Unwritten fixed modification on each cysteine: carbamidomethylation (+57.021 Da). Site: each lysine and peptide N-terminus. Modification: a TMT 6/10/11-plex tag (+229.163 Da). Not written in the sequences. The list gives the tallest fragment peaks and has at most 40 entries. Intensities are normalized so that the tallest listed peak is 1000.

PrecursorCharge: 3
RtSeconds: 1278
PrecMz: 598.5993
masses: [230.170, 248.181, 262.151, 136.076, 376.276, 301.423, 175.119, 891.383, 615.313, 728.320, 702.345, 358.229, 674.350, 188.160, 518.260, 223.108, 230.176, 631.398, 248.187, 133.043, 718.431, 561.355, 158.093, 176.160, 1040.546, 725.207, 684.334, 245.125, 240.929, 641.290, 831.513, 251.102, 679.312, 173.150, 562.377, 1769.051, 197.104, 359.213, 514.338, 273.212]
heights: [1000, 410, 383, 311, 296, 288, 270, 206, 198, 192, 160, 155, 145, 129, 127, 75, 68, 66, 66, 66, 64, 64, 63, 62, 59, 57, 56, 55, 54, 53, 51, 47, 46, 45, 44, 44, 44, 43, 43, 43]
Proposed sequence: M(ox)MNGSHYSYSESR
ID confidence: 50%
Could also be: MM(ox)NGSHYSYSESR - 45%
These differ only in where the modification sits.
From protein: Parkinson disease protein 7 homolog (Park7, Q99LX0)
Position in protein: 133-145
Species: Mus musculus
Measured neutral mass: 1792.776 Da
Peak annotations for the leading candidate:
m/z 175.119: y1 +R
m/z 262.151: y2 +S
m/z 641.290: y5 +YSE
m/z 728.320: y6 +S
m/z 891.383: y7 +Y
m/z 679.312: b4
m/z 158.093: y1-NH3
m/z 245.125: y2-NH3
m/z 615.313: b4-CH4SO
m/z 702.345: b5-CH4SO
m/z 136.076: immonium Y
m/z 230.170: tag ion

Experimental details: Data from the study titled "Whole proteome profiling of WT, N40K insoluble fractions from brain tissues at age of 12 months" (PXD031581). Derived from Mus musculus. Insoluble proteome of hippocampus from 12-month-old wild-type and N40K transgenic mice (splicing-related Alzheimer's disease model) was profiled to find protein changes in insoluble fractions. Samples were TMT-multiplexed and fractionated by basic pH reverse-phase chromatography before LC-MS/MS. Conditions of this sample: run type: fraction series; material: hippocampus; time: 12 months of age; extract: RIPA-insoluble fraction (8 M urea, 2% SDS); tmt mix: wild type and N40K transgenic; fraction: 35. Proteins were cut into peptides with trypsin. Which instrument and fragmentation? Q Exactive HF and HCD.